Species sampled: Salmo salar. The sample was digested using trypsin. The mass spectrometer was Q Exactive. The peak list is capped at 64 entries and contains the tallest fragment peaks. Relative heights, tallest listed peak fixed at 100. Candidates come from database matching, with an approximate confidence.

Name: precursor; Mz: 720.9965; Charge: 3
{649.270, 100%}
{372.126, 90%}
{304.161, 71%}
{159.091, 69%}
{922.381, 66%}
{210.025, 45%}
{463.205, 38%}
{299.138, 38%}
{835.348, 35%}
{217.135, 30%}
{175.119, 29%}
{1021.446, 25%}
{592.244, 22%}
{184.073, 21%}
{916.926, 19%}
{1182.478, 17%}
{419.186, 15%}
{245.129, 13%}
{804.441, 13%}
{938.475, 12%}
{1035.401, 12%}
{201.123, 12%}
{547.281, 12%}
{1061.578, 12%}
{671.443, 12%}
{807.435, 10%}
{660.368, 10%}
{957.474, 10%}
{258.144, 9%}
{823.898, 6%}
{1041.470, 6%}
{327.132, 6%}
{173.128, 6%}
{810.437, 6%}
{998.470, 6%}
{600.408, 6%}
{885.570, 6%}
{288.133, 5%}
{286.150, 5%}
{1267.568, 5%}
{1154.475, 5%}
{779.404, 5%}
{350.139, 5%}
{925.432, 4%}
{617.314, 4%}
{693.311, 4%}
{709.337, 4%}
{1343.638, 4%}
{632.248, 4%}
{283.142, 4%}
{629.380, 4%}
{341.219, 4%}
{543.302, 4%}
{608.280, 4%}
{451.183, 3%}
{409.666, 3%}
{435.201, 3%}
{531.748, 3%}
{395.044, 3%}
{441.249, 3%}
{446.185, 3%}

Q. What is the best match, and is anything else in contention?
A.
#1 YGETWFVTGVVSWGEGC(cam)AR, probability 0.99

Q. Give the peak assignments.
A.
159.091 → imm(W)
173.128 → int. VT-CO
175.119 → y1+
201.123 → int. VT
258.144 → int. VTG
288.133 → int. TW
350.139 → b3+
409.666 → y7-NH3++
435.201 → int. TWF
446.185 → y4-NH3+
451.183 → b4+
463.205 → y4+
592.244 → y5+
632.248 → y6-NH3+
649.270 → y6+
835.348 → y7+
922.381 → y8+
1021.446 → y9+
1041.470 → b9+

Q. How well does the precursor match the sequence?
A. The theoretical value, m/z 720.9984, yields a relative error of -2.7 ppm.

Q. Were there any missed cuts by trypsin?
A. None were missed.

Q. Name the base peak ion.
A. The ion at m/z 649.270 is y6+, corresponding to the last 6 residues (GEGCAR), charge 1+.